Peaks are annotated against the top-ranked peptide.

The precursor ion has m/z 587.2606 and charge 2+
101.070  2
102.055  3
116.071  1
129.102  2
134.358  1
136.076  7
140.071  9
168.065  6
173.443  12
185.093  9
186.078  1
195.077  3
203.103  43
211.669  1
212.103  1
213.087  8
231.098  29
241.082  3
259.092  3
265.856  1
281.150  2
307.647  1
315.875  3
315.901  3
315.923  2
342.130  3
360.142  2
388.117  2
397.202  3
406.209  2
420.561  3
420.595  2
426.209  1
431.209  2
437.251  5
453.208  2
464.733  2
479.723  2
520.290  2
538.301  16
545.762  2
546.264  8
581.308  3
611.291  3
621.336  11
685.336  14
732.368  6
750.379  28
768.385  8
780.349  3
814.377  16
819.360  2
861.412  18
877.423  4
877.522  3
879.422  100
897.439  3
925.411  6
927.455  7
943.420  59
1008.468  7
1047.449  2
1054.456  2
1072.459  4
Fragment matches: [(281.150, "y2 +YV"), (437.251, "y3 +R"), (538.301, "y4 +T"), (685.336, "y5 +M[+15.9949]"), (814.377, "y6 +E"), (943.420, "y7 +E"), (1072.459, "y8 +E"), (231.098, "b2 +TE"), (360.142, "b3 +E"), (520.290, "y4-18"), (621.336, "y5-64"), (750.379, "y6-64"), (879.422, "y7-64"), (925.411, "y7-18"), (1008.468, "y8-64"), (1054.456, "y8-18"), (213.087, "b2-18"), (342.130, "b3-18"), (203.103, "a2"), (241.082, "int. EE-18"), (259.092, "int. EE"), (102.055, "imm. E"), (136.076, "imm. Y")]
Peptide: TEEEM[+15.9949]TRYV
Assignment confidence: 99%
Modifications: oxidation on M5 | Elemental formula: C48H76N12O20S | Theoretical neutral mass: 1172.5020 Da | Explained intensity: 71% | Bond coverage: 7 of 8 | Source protein: Follistatin-related protein 1 (FSTL1, Q12841) | Observed mass: 1172.507 Da | Residues the ladder does not order: Y8-V9

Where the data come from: organism=Homo sapiens. HLA class I immunopeptidome of a patient-derived epithelioid mesothelioma cell line, explored to find candidate tumor antigens (cancer testis antigens, endogenous retrovirus-derived and modified peptides) for vaccines. HLA-I peptides were immunoprecipitated from one cell line and fractionated into 10 pooled RP-HPLC fractions, each analysed by LC-MS/MS. Digestion enzyme: none used. The instrument used was Orbitrap Fusion.